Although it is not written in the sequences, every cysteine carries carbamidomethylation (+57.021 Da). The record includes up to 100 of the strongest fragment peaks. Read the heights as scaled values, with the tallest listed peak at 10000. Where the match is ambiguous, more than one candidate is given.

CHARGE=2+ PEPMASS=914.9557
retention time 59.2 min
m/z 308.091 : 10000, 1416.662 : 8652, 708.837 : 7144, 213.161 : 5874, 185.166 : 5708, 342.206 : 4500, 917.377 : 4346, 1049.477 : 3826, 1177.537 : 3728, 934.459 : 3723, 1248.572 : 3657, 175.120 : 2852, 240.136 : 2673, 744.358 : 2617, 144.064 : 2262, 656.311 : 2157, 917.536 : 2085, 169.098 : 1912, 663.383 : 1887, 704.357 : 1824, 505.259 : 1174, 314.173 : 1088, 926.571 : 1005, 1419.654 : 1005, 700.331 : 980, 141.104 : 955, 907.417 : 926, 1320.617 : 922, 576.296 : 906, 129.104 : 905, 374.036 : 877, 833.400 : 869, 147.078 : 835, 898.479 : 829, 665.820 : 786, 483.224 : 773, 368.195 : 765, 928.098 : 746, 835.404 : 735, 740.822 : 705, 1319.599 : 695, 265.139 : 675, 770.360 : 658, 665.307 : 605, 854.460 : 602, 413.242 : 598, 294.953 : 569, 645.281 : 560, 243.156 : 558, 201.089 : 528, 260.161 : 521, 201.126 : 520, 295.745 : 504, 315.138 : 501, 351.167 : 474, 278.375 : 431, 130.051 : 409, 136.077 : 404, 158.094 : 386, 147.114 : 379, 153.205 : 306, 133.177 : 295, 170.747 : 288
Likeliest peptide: VLEAPAAQDTEQACAVR, probability 99%
Modifications: only the fixed ones
Molecular formula: C75H125N23O28S
Precursor error: +10.0 ppm
Intensity explained: 57%
Cleavages seen: 11 of 16
Order not shown by the fragments: V1-L2, P5-A6, D9-T10, C14-V16
Annotated peaks:
141.104: int(AP-CO)
158.094: y1-NH3
169.098: int(AP)
175.120: y1
185.166: a2
201.089: int(EA)
213.161: b2
240.136: int(APA)
314.173: int(LEA)
342.206: b3
368.195: int(PAAQ)
413.242: b4
483.224: int(PAAQD)
505.259: y4
576.296: y5
704.357: y6
708.837: y13 2+
744.358: y14 2+
833.400: y7
1049.477: y9
1177.537: y10
1248.572: y11
1416.662: y13

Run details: The study's record names Ixodes scapularis and Oryctolagus cuniculus. Conditions of this sample: extract: urea protein extract, trypsin digest. The proteins were cleaved with trypsin. The spectra were recorded on Q Exactive HF.